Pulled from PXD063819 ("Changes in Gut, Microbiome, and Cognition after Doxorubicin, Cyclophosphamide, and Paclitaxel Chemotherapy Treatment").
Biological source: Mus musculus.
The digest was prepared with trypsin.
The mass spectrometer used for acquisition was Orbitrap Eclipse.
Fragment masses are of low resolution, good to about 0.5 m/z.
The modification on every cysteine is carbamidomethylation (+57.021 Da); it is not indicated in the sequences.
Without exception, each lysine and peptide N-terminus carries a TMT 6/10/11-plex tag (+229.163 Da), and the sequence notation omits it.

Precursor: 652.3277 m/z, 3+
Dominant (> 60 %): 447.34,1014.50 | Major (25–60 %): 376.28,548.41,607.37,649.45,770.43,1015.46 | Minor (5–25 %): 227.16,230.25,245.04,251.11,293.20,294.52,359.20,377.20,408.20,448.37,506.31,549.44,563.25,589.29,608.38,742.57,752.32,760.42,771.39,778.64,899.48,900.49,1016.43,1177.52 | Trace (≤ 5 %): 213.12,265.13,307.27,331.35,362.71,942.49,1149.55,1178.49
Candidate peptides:
  EFTYEDYETTAK - high, 99%
Modifications: only the fixed ones
Chemical formula: C83[13C]8H133N15[15N]2O30
Monoisotopic mass: 1953.9613 Da
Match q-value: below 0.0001
Measured neutral mass: 1953.961 Da
Residues the ladder does not order: none
Annotation: 1014.50 [b(6)], 447.34 [y(2)], 376.28 [y(1)], 649.45 [y(4)], 1015.46 [b(6)+i], 607.37 [b(3)], 548.41 [y(3)], 770.43 [b(4)], 899.48 [b(5)], 359.20 [b(1)], 506.31 [b(2)], 778.64 [y(5)], 589.29 [b(7)²⁺ or b(3)-H2O], 1177.52 [b(7)], 448.37 [y(2)+i], 608.38 [b(3)+i], 760.42 [y(5)-H2O], 377.20 [y(1)+i], 549.44 [y(3)+i], 771.39 [b(4)+i], 900.49 [b(5)+i], 752.32 [b(4)-H2O], 1178.49 [b(7)+i], 331.35 [a(1)]